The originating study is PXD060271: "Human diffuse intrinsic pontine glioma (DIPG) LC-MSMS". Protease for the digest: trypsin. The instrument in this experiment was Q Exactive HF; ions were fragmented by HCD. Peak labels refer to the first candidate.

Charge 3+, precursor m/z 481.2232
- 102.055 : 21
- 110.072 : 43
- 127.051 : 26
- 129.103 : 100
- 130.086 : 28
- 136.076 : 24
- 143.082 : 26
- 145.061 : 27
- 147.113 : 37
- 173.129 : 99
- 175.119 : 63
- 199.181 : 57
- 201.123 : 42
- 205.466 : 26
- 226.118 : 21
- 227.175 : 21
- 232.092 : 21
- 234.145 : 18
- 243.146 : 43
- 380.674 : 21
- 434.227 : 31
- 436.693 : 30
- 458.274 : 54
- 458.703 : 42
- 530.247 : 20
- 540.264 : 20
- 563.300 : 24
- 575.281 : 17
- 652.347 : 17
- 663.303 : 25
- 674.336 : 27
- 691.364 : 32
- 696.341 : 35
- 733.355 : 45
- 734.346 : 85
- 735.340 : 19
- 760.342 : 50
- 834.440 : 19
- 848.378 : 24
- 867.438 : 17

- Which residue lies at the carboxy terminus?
  R = arginine.

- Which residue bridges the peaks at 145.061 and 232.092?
  They sit 87.031 apart, and that matches serine (S) (residue mass 87.032).

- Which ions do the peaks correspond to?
  - 175.119: y1
- 458.274: y4
- 110.072: immonium H
- 434.227: y8^2
- 145.061: b2
- 127.051: b2-H2O
- 232.092: b3
- 540.264: y10^2
- 867.438: y8
- 652.347: y5

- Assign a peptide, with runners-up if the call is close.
  1. SGSMDPSGAH[Carbamidomethyl]PSVR [highly likely]

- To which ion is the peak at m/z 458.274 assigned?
  The annotation at m/z 458.274 is y4, which stands for the last 4 residues (PSVR), charge 1+.

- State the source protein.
  KH domain-containing, RNA-binding, signal transduction-associated protein 1 (KHDRBS1, Q07666), residues 18 to 31.

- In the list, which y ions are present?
  y1, y4, y5, y8 and y10.

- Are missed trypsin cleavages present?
  There are none.